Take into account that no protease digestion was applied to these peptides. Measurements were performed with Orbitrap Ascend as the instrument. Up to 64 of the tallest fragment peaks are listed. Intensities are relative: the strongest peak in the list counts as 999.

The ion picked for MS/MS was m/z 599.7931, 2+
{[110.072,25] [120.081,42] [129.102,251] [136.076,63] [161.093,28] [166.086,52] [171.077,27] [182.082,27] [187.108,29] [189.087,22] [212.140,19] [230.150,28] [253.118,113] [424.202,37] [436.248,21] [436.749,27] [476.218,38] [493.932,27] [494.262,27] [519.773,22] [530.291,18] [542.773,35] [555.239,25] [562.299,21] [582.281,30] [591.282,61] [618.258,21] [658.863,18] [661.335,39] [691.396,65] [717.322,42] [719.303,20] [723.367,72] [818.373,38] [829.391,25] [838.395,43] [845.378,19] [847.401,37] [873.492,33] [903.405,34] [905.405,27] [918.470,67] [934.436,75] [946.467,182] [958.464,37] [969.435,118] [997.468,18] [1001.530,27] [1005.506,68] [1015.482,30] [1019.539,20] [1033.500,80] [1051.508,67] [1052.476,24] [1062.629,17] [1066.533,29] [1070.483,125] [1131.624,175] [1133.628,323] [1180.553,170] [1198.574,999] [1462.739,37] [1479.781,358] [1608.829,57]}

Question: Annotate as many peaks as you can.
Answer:
166.09	y1
253.12	y2
723.37	y7
838.40	y8
969.44	y9
1070.48	y10
230.15	b2
476.22	b4
661.34	b6
847.40	b8
424.20	b8²⁺
946.47	b9
1033.50	b10
1052.48	y10-H2O
212.14	b2-H2O
829.39	b8-H2O
1015.48	b10-H2O
918.47	a9
1005.51	a10
591.28	precursor-NH3²⁺
1198.57	precursor
120.08	imm(F)

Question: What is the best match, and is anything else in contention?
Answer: KTMDGKADVSF
Reliability: 99%

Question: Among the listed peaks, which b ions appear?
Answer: b2, b4, b6, b8, b9 and b10.